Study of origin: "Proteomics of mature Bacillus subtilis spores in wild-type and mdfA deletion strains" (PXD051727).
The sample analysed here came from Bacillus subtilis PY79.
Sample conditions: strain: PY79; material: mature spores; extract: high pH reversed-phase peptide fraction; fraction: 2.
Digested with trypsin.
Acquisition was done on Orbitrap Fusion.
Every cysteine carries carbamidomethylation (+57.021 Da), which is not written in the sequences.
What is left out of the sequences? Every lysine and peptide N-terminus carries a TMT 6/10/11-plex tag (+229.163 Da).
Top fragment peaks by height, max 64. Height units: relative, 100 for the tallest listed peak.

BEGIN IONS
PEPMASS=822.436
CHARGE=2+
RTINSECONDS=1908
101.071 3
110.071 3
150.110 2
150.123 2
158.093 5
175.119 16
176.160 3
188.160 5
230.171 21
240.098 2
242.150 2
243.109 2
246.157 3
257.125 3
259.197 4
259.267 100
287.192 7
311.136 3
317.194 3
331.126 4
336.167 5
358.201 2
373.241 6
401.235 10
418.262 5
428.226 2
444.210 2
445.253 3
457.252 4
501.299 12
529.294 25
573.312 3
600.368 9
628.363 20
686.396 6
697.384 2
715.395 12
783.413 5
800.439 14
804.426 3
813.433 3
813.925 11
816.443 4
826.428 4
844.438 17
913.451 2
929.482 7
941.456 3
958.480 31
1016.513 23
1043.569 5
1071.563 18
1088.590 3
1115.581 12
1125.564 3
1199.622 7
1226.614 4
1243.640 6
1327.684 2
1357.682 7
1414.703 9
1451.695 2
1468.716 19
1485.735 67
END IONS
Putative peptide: GNQVSENLQQAAR, 0.99
Modified residues: only the fixed ones | Monoisotopic mass: 1642.8590 Da | Backbone bonds with an ion: 12 of 12 | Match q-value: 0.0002 | Measured neutral mass: 1642.857 Da | Order not shown by the fragments: none
What each peak is:
imm Q: 101.071
y1-NH3: 158.093
y1: 175.119
tag ion: 230.171
int. LQ: 242.150
int. NQ: 243.109
y2: 246.157
int. QQ: 257.125
a1: 259.197
b1: 287.192
y3: 317.194
int. SEN: 331.126
a2: 373.241
b2: 401.235
y4-NH3: 428.226
int. QVSE: 444.210
y4: 445.253
a3: 501.299
b3: 529.294
y5: 573.312
a4: 600.368
b4: 628.363
y6: 686.396
b5-H2O: 697.384
b5: 715.395
y7-NH3: 783.413
y7: 800.439
precursor-H2O++: 813.433
precursor-NH3++: 813.925
a6: 816.443
b6-H2O: 826.428
b6: 844.438
y8: 929.482
b7-NH3: 941.456
b7: 958.480
y9: 1016.513
a8: 1043.569
b8: 1071.563
y10: 1115.581
b9: 1199.622
y11-NH3: 1226.614
y11: 1243.640
b10: 1327.684
y12: 1357.682